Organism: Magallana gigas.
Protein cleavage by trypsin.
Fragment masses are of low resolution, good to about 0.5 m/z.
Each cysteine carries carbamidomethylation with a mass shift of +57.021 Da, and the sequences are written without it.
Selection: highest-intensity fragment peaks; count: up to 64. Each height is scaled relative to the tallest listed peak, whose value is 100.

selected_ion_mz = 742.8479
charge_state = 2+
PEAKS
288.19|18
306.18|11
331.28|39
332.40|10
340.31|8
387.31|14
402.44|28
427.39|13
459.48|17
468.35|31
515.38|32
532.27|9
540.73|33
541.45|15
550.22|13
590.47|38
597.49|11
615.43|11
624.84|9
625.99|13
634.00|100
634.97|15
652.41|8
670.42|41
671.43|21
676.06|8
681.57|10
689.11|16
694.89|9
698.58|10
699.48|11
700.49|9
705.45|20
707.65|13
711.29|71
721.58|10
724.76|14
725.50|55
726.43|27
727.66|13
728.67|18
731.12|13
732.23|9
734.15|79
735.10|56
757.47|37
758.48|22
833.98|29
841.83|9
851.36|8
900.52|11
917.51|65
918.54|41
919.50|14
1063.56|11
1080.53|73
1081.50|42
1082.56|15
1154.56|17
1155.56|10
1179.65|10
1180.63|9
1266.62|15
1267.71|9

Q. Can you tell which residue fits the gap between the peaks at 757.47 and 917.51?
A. It works out to 160.04, which fits cysteine (C) with carbamidomethylation (residue mass 160.03).

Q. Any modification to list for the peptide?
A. No.

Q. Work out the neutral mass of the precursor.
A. The value is 1483.681 Da, the product of (m/z − 1.00728) and 2.

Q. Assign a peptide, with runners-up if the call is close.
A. SMSVYCSPNKPSK
Probability: 0.99

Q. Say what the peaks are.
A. 288.19 = b3-H2O, 306.18 = b3, 331.28 = y3, 387.31 = b4-H2O, 459.48 = y4 or y8++, 540.73 = y9++, 550.22 = b5-H2O, 590.47 = y10++, 634.00 = y11++, 652.41 = y6-H2O, 670.42 = y6, 671.43 = y6 M+1, 699.48 = y12++, 734.15 = precursor-H2O++, 757.47 = y7, 758.48 = y7 M+1, 900.52 = y8-NH3, 917.51 = y8, 918.54 = y8 M+1, 1063.56 = y9-NH3, 1080.53 = y9, 1081.50 = y9 M+1, 1154.56 = b10, 1155.56 = b10 M+1, 1179.65 = y10, 1180.63 = y10 M+1, 1266.62 = y11, 1267.71 = y11 M+1

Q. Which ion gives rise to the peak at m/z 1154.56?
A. The ion b10 gives the peak at m/z 1154.56; it corresponds to the first 10 residues (SMSVYCSPNK), charge 1+.

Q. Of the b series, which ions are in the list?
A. b3 and b10.